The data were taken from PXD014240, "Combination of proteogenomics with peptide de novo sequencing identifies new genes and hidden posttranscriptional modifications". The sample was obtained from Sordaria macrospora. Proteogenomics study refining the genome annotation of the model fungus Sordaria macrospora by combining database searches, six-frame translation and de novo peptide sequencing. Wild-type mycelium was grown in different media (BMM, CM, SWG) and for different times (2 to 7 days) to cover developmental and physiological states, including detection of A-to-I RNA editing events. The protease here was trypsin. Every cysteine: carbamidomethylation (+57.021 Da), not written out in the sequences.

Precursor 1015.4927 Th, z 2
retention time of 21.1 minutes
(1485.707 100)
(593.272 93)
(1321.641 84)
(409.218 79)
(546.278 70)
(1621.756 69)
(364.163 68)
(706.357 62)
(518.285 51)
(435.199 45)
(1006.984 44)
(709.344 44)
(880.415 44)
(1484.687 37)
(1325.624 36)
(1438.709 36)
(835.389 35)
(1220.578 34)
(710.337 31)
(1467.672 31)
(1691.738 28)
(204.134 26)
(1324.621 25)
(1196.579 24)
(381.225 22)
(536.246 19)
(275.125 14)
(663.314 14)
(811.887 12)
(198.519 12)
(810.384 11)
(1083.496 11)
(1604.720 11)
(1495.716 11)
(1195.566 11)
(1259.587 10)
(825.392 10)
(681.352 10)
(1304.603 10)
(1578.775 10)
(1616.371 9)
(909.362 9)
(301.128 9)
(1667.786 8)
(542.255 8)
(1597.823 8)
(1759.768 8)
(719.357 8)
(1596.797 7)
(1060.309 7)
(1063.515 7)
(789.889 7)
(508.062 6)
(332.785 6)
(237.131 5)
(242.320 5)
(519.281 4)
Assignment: TAVHHYTGTNIELGTACGK (99%)
Modified residues: only the fixed ones
Calculated mass: 2028.9687 Da
Error: +1.0 ppm
Explained intensity: 73%
Bond coverage: 11 of 18
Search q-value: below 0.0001
Protein match: Ribosomal protein eL8/eL30/eS12/Gadd45 domain-containing protein (SMACR_05515, A0A8S8ZXR1)
Fragment matches: y2 (204.134), VH internal (237.131), HH internal (275.125), HY internal (301.128), y3 (364.163), a4 (381.225), b4 (409.218), y4 (435.199), a5 (518.285), y5 (536.246), b5 (546.278), y6 (593.272), y7 (706.357), b6 (709.344), b13-H2O^2 (710.337), b13^2 (719.357), b15-NH3^2 (789.889), b7 (810.384), b16-NH3^2 (825.392), y8 (835.389), parent-NH3^2 (1006.984), b11 (1195.566), y12 (1220.578), y13-NH3 (1304.603), y13 (1321.641), b12 (1324.621), b12 13C (1325.624), y14-NH3 (1467.672), y14 (1484.687), b15-NH3 (1578.775), y15-NH3 (1604.720), y15 (1621.756)